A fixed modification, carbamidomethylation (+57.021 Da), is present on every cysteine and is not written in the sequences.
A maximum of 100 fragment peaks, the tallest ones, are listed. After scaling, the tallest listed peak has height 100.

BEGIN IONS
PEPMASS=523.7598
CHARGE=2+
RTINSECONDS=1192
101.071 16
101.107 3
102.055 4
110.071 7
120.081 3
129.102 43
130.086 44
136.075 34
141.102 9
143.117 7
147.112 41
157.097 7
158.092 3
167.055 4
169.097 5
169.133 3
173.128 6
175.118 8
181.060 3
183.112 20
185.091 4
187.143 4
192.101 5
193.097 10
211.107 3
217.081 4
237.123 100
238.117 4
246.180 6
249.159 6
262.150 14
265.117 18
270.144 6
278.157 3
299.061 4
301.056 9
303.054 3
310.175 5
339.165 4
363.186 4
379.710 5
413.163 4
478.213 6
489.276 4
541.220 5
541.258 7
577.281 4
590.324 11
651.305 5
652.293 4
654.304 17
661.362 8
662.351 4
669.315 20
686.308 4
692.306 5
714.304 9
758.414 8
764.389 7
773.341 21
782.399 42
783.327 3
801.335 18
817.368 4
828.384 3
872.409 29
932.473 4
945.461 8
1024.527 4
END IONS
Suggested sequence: TYLQGESVK and a sodium ion in place of a proton (+21.982 Da), position not fixed by the fragments (highly likely)
Taxon: Equus caballus; Measured neutral mass: 1045.505 Da
Assignments:
| m/z | ion |
|---|---|
| 147.112 | y1 |
| 246.180 | y2 |
| 541.258 | y5 |
| 669.315 | y6 |
| 782.399 | y7 |
| 945.461 | y8 |
| 265.117 | b2 |
| 714.304 | b6 |
| 801.335 | b7 |
| 129.102 | y1-H2O |
| 130.086 | y1-NH3 |
| 651.305 | y6-H2O |
| 652.293 | y6-NH3 |
| 764.389 | y7-H2O |
| 783.327 | b7-H2O |
| 237.123 | a2 |
| 686.308 | a6 |
| 773.341 | a7 |
| 101.071 | imm(Q) |
| 101.107 | imm(K) |
| 136.075 | imm(Y) |

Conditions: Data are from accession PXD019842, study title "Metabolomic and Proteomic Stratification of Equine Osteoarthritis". Sample organism: Equus caballus. The enzyme used for digestion was trypsin. Source instrument: Q Exactive.